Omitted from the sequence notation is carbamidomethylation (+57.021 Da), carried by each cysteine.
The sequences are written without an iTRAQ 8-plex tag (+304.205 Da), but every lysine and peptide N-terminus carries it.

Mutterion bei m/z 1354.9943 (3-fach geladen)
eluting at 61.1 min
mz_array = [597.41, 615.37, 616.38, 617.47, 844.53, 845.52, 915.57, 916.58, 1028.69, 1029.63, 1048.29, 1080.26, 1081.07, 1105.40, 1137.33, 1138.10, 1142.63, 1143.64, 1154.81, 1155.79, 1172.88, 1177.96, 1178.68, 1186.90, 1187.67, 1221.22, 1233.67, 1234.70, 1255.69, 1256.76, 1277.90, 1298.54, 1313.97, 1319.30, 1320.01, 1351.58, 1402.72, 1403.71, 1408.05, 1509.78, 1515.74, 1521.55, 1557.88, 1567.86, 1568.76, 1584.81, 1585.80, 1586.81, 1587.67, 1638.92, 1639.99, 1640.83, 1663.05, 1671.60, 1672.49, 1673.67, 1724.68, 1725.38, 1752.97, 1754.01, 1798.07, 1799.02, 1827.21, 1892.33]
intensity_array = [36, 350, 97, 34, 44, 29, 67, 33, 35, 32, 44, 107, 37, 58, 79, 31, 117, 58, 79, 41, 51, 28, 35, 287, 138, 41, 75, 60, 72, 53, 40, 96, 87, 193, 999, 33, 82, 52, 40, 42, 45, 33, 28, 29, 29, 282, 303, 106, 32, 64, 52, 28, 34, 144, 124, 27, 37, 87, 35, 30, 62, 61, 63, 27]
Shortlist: {"FFKSDFEENGSM[Dioxidation]DNVCLFLNLANDPTIER": "outside chance"}
Observed mass: 4061.961 Da
Explained peaks:
  597.41 y5-H2O
  615.37 y5
  616.38 y5 iso1
  844.53 y7
  845.52 y7 iso1
  915.57 y8
  916.58 y8 iso1
  1028.69 y9
  1142.63 y10
  1143.64 y10 iso1
  1233.67 b5
  1234.70 b5 iso1
  1255.69 y11
  1256.76 y11 iso1
  1402.72 y12
  1403.71 y12 iso1
  1515.74 y13
  1638.92 b8
  1639.99 b8 iso1
  1752.97 b9
  1754.01 b9 iso1

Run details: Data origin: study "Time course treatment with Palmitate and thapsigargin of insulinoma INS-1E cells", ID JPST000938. Sample species: Rattus rattus. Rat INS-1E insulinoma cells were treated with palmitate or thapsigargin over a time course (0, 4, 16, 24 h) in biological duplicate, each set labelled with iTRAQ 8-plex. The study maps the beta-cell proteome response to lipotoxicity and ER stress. The sample was digested using trypsin. Fragment spectra were generated by CID and measured on LTQ Orbitrap Velos. Fragment m/z values are accurate only to about 0.5.